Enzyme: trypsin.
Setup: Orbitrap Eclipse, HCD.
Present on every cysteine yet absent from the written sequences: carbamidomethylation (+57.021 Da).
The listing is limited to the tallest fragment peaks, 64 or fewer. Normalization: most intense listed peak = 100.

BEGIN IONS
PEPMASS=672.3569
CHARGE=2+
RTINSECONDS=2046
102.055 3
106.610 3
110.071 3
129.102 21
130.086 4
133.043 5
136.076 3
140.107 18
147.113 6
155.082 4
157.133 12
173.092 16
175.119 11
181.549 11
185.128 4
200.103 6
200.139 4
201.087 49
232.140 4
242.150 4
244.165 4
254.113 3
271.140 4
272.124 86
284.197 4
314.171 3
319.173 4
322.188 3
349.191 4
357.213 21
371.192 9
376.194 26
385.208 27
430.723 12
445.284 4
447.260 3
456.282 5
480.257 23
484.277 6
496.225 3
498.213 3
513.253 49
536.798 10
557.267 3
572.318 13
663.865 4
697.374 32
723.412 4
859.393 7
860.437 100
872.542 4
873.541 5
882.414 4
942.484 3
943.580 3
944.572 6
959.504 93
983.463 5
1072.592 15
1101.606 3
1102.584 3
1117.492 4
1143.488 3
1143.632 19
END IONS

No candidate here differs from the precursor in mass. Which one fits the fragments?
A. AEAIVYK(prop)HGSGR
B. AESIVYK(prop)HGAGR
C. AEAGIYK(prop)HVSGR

Candidate A.

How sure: high, 90%
Explained peaks: 175.119 is y1 +R; 232.140 is y2 +G; 319.173 is y3 +S; 376.194 is y4 +G; 513.253 is y5 +H; 697.374 is y6 +K(prop); 349.191 is y6^2; 860.437 is y7 +Y; 430.723 is y7^2; 959.504 is y8 +V; 480.257 is y8^2; 1072.592 is y9 +I; 536.798 is y9^2; 1143.632 is y10 +A; 572.318 is y10^2; 201.087 is b2 +AE; 272.124 is b3 +A; 385.208 is b4 +I; 484.277 is b5 +V; 496.225 is y5-NH3; 942.484 is y8-NH3; 254.113 is b3-H2O; 173.092 is a2; 357.213 is a4; 456.282 is a5; 157.133 is AI-CO internal; 185.128 is AI internal; 284.197 is AIV internal; 314.171 is EAI internal; 322.188 is K(prop)H internal; 447.260 is VYK(prop) internal; 102.055 is immonium E; 110.071 is immonium H; 136.076 is immonium Y